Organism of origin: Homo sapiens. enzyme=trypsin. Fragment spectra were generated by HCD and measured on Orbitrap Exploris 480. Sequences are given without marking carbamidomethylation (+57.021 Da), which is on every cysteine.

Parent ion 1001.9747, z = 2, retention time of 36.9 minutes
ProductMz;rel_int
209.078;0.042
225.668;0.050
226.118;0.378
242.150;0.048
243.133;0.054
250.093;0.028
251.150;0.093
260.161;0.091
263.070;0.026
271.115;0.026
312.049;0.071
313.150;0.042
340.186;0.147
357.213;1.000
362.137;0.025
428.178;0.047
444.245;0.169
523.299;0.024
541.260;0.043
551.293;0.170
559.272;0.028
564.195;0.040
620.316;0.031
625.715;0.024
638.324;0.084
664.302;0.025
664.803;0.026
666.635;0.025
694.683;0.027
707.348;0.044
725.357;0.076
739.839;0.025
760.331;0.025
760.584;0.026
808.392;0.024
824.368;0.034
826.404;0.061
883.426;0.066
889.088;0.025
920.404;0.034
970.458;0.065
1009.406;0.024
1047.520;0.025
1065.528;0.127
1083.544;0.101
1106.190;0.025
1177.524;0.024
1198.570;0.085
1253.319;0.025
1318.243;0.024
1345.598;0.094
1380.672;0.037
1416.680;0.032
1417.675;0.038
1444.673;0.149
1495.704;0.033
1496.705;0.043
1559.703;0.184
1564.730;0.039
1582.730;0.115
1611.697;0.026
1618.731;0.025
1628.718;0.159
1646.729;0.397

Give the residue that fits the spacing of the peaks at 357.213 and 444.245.
The two peaks differ by 87.032; this matches serine (S), residue mass 87.032.

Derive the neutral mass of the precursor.
The calculation (m/z − 1.00728) × 2 returns 2001.935 Da.

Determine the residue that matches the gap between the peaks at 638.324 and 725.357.
The distance between the peaks is 87.033, which fits the residue mass of serine (S), 87.032.

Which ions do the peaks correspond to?
260.161,y_2
357.213,y_3
444.245,y_4
559.272,y_5
920.404,y_8
251.150,b_2
551.293,b_5
638.324,b_6
725.357,b_7
826.404,b_8
883.426,b_9
970.458,b_10
1083.544,b_11
1198.570,b_12
1345.598,b_13
1444.673,b_14
1559.703,b_15
1646.729,b_16
242.150,y_2-H2O
243.133,y_2-NH3
340.186,y_3-NH3
541.260,y_5-H2O
620.316,b_6-H2O
707.348,b_7-H2O
808.392,b_8-H2O
1065.528,b_11-H2O
664.302,b_13-H2O++
1380.672,b_14-CH4SO
1495.704,b_15-CH4SO
1582.730,b_16-CH4SO
1628.718,b_16-H2O
523.299,a_5
1416.680,a_14
1618.731,a_16
226.118,internal PQ
263.070,internal DM(ox)
313.150,internal SPQ
362.137,internal DM(ox)V
428.178,internal DSPQ
664.803,b_13-H2O++ isotope
1417.675,a_14 isotope
1496.705,b_15-CH4SO isotope

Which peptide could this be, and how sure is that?
1. HLSNVSSTGSIDM(ox)VDSPQL [99%]

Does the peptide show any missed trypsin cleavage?
Zero.

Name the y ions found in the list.
y2, y3, y4, y5 and y8.

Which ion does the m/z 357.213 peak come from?
At m/z 357.213 the ion is y_3, which denotes the last 3 residues (PQL), charge 1+.

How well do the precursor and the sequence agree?
Theoretical m/z = 1001.9729, thus error = +1.8 ppm.